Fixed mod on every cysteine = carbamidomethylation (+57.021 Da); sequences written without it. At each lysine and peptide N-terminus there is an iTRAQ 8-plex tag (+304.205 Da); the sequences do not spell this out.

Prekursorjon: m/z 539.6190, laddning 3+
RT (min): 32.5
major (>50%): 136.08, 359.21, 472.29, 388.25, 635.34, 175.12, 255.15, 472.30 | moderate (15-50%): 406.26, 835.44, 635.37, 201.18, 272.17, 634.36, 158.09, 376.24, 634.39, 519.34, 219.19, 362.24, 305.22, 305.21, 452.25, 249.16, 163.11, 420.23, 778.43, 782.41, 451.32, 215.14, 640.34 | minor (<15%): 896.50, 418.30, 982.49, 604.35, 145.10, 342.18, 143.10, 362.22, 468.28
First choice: TLDSGGFYISPR, probability 0.99
PTMs: only the fixed ones; Calculated mass: 1615.8513 Da; Explained intensity: 55%; Measured neutral mass: 1615.835 Da; Residues whose order the peaks leave open: D3-G5
Fragment annotation: 136.08 -> immonium Y, 158.09 -> y1-NH3, 175.12 -> y1, 255.15 -> y2-NH3, 272.17 -> y2, 342.18 -> y3-NH3, 359.21 -> y3, 406.26 -> b1, 420.23 -> y7^2, 472.29 -> y4, 519.34 -> b2, 635.34 -> y5, 778.43 -> b5, 782.41 -> y6, 835.44 -> b6

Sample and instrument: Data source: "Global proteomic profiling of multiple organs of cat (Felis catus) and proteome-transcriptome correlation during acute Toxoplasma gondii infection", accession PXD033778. Sampled organism(s): Felis catus. Sample details: time: 7 days post-infection. Enzyme used for proteolysis: trypsin. The mass spectrometer used for acquisition was TripleTOF 5600.